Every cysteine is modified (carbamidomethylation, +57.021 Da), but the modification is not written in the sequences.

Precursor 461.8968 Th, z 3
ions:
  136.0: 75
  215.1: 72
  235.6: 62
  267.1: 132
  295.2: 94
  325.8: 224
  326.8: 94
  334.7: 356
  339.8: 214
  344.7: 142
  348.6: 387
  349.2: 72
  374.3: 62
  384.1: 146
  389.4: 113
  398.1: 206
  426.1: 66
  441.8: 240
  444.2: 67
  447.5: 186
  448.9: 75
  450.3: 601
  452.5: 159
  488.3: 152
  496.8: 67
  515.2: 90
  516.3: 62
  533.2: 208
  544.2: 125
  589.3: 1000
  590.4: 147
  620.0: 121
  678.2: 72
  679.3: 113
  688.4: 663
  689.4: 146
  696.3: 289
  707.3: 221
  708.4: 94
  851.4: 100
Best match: (+43.01)-HHNTYVTNLNK
Conf.: 85%
Chemical formula: C59H90N20O19 | Monoisotopic mass: 1382.6691 Da | Error: -0.4 ppm | Protein match: Superoxide dismutase [Mn] (sodA, P54375) | Protein positions: 31-41 | Precursor neutral mass: 1382.669 Da
Identified fragments: 136.0 is immonium Y, 267.1 is b4 2+, 295.2 is y5 2+, 339.8 is b5-H2O 2+, 344.7 is y6 2+, 348.6 is b5 2+, 374.3 is y3, 398.1 is b6 2+, 426.1 is y7 2+, 448.9 is b7 2+, 488.3 is y4, 496.8 is b8-H2O 2+, 515.2 is b4-H2O, 533.2 is b4, 589.3 is y5, 590.4 is y5 iso1, 678.2 is b5-H2O, 679.3 is b5-NH3, 688.4 is y6, 689.4 is y6 iso1, 696.3 is b5, 851.4 is y7

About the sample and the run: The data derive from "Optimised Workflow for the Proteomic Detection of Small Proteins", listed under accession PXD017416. The sample originates from Bacillus subtilis subsp. subtilis str. 168. Recorded for this sample: strain: 168 trp+; material: cells; extract: Lys-C digest; method: LTQ Orbitrap Elite, CID. Fragmentation mode: CID. Fragment m/z values are accurate only to about 0.5.